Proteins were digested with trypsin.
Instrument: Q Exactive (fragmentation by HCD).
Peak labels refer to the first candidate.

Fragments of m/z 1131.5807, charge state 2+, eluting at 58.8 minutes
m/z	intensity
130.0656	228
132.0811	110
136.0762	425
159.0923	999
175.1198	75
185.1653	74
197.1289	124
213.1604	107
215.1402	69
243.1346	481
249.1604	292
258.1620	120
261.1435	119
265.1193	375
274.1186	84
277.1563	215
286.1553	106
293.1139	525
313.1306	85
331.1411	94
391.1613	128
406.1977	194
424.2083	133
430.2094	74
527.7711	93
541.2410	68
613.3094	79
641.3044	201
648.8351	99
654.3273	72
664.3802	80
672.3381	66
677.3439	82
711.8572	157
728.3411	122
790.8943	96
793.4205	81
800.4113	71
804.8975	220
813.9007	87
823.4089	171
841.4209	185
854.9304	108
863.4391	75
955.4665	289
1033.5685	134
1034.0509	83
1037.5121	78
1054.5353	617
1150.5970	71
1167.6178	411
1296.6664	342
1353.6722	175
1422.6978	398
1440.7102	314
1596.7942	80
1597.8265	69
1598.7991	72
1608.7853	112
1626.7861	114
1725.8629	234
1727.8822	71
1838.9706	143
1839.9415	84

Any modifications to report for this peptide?
No, none.

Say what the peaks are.
136.0762 (immonium Y); 159.0923 (immonium W); 185.1653 (int(VL-28)); 213.1604 (int(VL)); 243.1346 (y2-18); 249.1604 (int(LY-28)); 258.1620 (int(WV-28)); 261.1435 (y2); 265.1193 (int(YE-28)); 274.1186 (int(SW)); 277.1563 (int(LY)); 286.1553 (int(WV)); 293.1139 (int(YE)); 313.1306 (int(GSW-18)); 331.1411 (int(GSW)); 391.1613 (b3); 406.1977 (y3-18); 424.2083 (y3); 430.2094 (int(GSWV)); 527.7711 (b9^2); 613.3094 (a5); 641.3044 (b5); 648.8351 (b11^2); 677.3439 (b12^2); 711.8572 (b13-18^2); 728.3411 (b6); 804.8975 (b14-18^2); 813.9007 (b14^2); 823.4089 (b7-18); 841.4209 (b7); 854.9304 (b15-17^2); 863.4391 (b15^2); 955.4665 (b8); 1037.5121 (b9-17); 1054.5353 (b9); 1150.5970 (b10-17); 1167.6178 (b10); 1296.6664 (b11); 1353.6722 (b12); 1422.6978 (b13-18); 1440.7102 (b13); 1598.7991 (a14); 1608.7853 (b14-18); 1626.7861 (b14); 1725.8629 (b15)

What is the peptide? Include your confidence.
FNEIHSLNVLEGSWVLYEL, 0.99